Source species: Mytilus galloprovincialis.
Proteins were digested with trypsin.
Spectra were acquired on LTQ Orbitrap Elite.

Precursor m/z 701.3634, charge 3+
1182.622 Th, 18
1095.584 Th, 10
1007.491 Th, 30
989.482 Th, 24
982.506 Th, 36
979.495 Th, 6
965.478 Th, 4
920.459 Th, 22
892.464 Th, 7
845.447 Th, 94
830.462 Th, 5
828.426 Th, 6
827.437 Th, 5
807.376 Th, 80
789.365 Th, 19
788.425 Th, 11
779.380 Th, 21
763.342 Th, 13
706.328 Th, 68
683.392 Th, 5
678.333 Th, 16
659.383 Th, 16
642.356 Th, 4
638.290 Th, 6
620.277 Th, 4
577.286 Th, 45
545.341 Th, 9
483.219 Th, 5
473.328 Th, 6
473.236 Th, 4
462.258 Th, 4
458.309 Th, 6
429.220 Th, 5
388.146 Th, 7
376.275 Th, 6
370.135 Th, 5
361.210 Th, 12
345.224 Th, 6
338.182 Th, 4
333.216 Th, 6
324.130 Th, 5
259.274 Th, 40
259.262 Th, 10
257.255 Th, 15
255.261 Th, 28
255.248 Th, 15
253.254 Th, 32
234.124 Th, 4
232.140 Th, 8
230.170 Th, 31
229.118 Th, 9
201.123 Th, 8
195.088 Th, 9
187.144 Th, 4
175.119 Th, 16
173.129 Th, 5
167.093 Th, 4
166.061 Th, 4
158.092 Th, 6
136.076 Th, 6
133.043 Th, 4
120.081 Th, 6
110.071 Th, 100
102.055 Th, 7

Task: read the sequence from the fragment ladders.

Neutral mass 2101.068 Da (precursor m/z 701.3634, 3+).

y ladder as read from the C-terminus, with water plus a proton (19.018) as the base:
y1 175.119: +156.101 = R
y2 232.140: +57.021 = G
y3 345.224: +113.084 = L/I
y4 458.309: +113.085 = L/I
y5 545.341: +87.032 = S
y6 659.383: +114.042 = N
y7 788.425: +129.042 = E
y8 845.447: +57.022 = G
y9 982.506: +137.059 = H
y10 1095.584: +113.078 = L/I
y11 1182.622: +87.038 = S
MH+ - last y ion: 919.45 = an unresolved gap

b series, read from the N-terminus, starting from a proton (1.007):
b1 361.210: +360.203 = M with the terminal +229.16
b2 462.258: +101.048 = T
b3 577.286: +115.028 = D
b4 706.328: +129.042 = E
b5 807.376: +101.048 = T
b6 920.459: +113.083 = L/I
b7 1007.491: +87.032 = S

The assignment is (tmt)-MTDETISLHGENSLIGR, and calculation gives its mass as 2101.068 Da. Caveat: nothing in these steps tells L from I.

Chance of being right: 99%
Matched peaks:
175.119	y1+
232.140	y2+
345.224	y3+
458.309	y4+
545.341	y5+
659.383	y6+
788.425	y7+
845.447	y8+
982.506	y9+
1095.584	y10+
1182.622	y11+
361.210	b1+
462.258	b2+
577.286	b3+
706.328	b4+
807.376	b5+
920.459	b6+
1007.491	b7+
779.380	b12++
158.092	y1-NH3+
642.356	y6-NH3+
827.437	y8-H2O+
828.426	y8-NH3+
965.478	y9-NH3+
789.365	b5-H2O+
989.482	b7-H2O+
333.216	a1+
678.333	a4+
892.464	a6+
979.495	a7+
167.093	int(HG-CO)
173.129	int(IS-CO)
195.088	int(HG)
201.123	int(IS)
324.130	int(HGE)
338.182	int(SLH)
388.146	int(GENS)
102.055	imm E
110.071	imm H
230.170	whole tag